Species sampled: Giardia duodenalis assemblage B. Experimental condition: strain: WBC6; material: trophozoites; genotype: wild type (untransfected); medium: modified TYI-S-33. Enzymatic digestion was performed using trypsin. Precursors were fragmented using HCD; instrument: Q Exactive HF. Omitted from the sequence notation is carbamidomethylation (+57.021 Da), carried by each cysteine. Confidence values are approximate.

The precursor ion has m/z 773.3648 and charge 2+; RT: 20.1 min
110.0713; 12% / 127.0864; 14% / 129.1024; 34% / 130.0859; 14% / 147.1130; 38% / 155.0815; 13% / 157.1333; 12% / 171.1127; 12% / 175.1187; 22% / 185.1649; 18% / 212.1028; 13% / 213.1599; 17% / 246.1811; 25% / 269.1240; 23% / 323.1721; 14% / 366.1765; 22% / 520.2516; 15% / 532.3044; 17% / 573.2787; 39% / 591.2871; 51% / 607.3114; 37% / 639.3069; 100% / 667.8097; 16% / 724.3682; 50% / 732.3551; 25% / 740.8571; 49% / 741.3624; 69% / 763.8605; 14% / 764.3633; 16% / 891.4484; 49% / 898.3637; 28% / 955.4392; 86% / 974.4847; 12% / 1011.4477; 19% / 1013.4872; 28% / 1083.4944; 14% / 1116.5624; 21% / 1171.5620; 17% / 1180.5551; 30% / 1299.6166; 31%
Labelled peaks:
175.1187 → y1 +R
955.4392 → y10
1083.4944 → y12 +GA
1180.5551 → y13 +P
639.3069 → y14++ +P
667.8097 → y15++ +G
155.0815 → b2 +GP
212.1028 → b3 +G
269.1240 → b4 +G
366.1765 → b5 +P
520.2516 → b7 +PG
591.2871 → b8 +A
1013.4872 → b14
573.2787 → b8-H2O
127.0864 → a2
741.3624 → parent-CH4SO++
764.3633 → parent-H2O++
323.1721 → PPGA internal
Assignment: GPGGPPGAPGGPGGPM(ox)NR
Confidence: 0.90
Alternative assignments: -
Mods: oxidation on M16
Calculated monoisotopic mass: 1544.7154 Da
Precursor mass error: -0.2 ppm
Explained intensity: 51%
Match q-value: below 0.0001
Observed mass: 1544.715 Da